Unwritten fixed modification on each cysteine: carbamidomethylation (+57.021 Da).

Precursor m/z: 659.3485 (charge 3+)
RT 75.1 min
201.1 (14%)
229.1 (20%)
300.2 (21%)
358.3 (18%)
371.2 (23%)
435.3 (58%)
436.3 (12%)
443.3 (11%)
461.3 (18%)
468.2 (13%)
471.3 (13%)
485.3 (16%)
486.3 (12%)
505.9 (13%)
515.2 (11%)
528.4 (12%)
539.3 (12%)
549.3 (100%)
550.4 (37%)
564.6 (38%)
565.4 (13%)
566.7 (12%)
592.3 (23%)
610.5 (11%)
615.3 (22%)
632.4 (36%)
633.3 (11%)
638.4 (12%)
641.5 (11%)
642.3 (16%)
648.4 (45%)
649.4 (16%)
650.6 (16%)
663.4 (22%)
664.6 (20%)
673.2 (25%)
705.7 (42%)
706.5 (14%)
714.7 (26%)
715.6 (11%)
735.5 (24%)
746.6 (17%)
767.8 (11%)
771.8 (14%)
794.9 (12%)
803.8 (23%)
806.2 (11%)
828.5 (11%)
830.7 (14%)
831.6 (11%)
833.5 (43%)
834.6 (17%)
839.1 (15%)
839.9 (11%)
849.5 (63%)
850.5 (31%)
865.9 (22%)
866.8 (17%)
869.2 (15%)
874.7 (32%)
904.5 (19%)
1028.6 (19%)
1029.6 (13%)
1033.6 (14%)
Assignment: DLAANFPVSLVNSVNPYR, firm
Calculated monoisotopic mass: 1975.0163 Da
Precursor error: +3.7 ppm
Labelled peaks:
201.1 (14%) = a2
229.1 (20%) = b2
300.2 (21%) = b3
358.3 (18%) = ?
371.2 (23%) = b4
435.3 (58%) = y3
436.3 (12%) = y3 M+1
443.3 (11%) = ?
461.3 (18%) = ?
468.2 (13%) = b5-NH3
471.3 (13%) = ?
485.3 (16%) = b5
486.3 (12%) = ?
505.9 (13%) = ?
515.2 (11%) = ?
528.4 (12%) = ?
539.3 (12%) = ?
549.3 (100%) = y4
550.4 (37%) = y4 M+1
564.6 (38%) = b11++
565.4 (13%) = ?
566.7 (12%) = ?
592.3 (23%) = ?
610.5 (11%) = ?
615.3 (22%) = b6-NH3 or y11-H2O++
632.4 (36%) = b6
633.3 (11%) = b6 M+1
638.4 (12%) = ?
641.5 (11%) = ?
642.3 (16%) = ?
648.4 (45%) = y5
649.4 (16%) = y5 M+1
650.6 (16%) = ?
663.4 (22%) = ?
664.6 (20%) = ?
673.2 (25%) = y12++
705.7 (42%) = b14-H2O++
706.5 (14%) = ?
714.7 (26%) = b14++
715.6 (11%) = ?
735.5 (24%) = y6
746.6 (17%) = y13++
767.8 (11%) = ?
771.8 (14%) = ?
794.9 (12%) = ?
803.8 (23%) = y14++
806.2 (11%) = ?
828.5 (11%) = b8
830.7 (14%) = ?
831.6 (11%) = ?
833.5 (43%) = ?
834.6 (17%) = ?
839.1 (15%) = y15++
839.9 (11%) = ?
849.5 (63%) = y7
850.5 (31%) = y7 M+1
865.9 (22%) = ?
866.8 (17%) = ?
869.2 (15%) = ?
874.7 (32%) = y16++
904.5 (19%) = ?
1028.6 (19%) = b10
1029.6 (13%) = b10 M+1
1033.6 (14%) = ?

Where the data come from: The material is from Cutibacterium granulosum DSM 20700. enzyme=trypsin. Acquisition details: instrument Orbitrap Fusion Lumos, fragmentation CID. MS2 resolution: low (0.5 m/z tolerance).